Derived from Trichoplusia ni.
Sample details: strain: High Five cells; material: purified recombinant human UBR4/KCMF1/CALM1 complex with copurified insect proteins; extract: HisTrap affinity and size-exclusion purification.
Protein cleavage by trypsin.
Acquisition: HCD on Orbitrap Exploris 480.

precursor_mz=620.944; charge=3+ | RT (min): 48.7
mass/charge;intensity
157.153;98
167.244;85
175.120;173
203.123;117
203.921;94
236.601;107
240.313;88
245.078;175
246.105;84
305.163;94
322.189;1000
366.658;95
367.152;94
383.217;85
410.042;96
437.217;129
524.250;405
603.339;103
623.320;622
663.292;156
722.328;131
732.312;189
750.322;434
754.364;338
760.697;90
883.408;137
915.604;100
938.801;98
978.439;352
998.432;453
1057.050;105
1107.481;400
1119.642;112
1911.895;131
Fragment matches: y1+ +R = 175.120 | y2+ +F = 322.189 | y3+ +D = 437.217 | y4+ +S = 524.250 | y5+ +V = 623.320 | y6+ +M = 754.364 | y7+ +E = 883.408 | y8+ +D = 998.432 | b5+ = 663.292 | b6+ +S = 750.322 | b8+ +ID = 978.439 | b9+ +E = 1107.481 | y2-NH3+ = 305.163 | b6-H2O+ = 732.312 | b6-H2O++ = 366.658 | b6-NH3++ = 367.152 | a6+ = 722.328 | internal DE = 245.078
Proposed peptide: NDRYNSIDEMVSDFR [0.99]
Mods: none
Chemical formula: C77H117N23O29S
Calculated mass: 1859.8108 Da
Explained intensity: 77%
Precursor neutral mass: 1859.810 Da